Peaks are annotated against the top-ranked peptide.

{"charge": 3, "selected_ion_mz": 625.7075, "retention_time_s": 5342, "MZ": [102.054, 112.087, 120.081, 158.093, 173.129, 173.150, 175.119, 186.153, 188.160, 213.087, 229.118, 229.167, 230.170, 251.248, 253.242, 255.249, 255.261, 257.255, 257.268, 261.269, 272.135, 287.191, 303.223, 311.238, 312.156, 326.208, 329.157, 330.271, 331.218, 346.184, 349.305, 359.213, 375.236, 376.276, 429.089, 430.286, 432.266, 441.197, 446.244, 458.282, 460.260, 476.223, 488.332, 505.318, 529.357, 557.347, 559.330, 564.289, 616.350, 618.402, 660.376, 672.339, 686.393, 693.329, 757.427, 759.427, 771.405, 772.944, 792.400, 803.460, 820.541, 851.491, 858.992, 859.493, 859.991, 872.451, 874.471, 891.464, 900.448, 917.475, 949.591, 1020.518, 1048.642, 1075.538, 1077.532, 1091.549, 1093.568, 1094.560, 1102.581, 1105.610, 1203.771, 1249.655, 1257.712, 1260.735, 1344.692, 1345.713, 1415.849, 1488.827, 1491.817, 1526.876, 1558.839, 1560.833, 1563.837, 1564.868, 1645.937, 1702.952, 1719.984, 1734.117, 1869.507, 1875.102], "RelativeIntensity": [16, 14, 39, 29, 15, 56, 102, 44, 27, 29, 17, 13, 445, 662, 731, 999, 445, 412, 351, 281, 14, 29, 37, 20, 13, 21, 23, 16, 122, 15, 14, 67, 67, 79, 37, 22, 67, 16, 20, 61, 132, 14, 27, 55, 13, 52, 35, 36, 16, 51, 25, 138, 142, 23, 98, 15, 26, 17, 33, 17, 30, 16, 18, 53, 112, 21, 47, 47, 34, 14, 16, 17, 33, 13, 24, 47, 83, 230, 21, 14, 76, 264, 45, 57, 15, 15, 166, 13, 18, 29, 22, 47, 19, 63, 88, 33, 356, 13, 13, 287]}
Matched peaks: 102.054 = Imm-E, 230.170 = intact tag, 303.223 = a1, 331.218 = b1, 376.276 = y1, 432.266 = a2, 460.260 = b2, 488.332 = y4(2+), 505.318 = y2, 618.402 = y3, 672.339 = b4, 771.405 = b5, 772.944 = y9(2+), 872.451 = a6, 900.448 = b6, 1203.771 = y6, 1257.712 = b7, 1415.849 = y8, 1526.876 = y9-H2O, 1875.102 = precursor
Candidates, best first:
- [TMT6plex]-TEPDVEK[TMT6plex]LEK[TMT6plex] - high
Modifications: a TMT 6/10/11-plex tag on the N-terminus, a TMT 6/10/11-plex tag on K7 and a TMT 6/10/11-plex tag on K10
Calculated mass: 1874.0969 Da
Matched intensity: 21%
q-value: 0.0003
Source protein: NADH dehydrogenase [ubiquinone] 1 alpha subcomplex subunit 5 (A0A3Q2D9L7)
Protein positions: 61-70
Organism: Cyprinodon variegatus
Order not shown by the fragments: P3-D4
Looks chimeric with: [TMT6plex]-SELTVDSIR (2+, m/z 624.85): 175.119 = y1, 375.236 = y3, 446.244 = b2, 559.330 = b3, 660.376 = b4, 803.460 = y7, 874.471 = b6

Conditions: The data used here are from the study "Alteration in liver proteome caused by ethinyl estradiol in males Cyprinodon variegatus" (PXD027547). Species of origin: Cyprinodon variegatus. Conditions of this sample: run type: fraction series; material: liver; sex: male; TMT mix: 5 ethinyl estradiol 100 ng/L pools and 5 solvent control (DMSO) pools; time: 7 days exposure. Cleavage enzyme: trypsin. Mass spectrometer: LTQ Orbitrap Elite.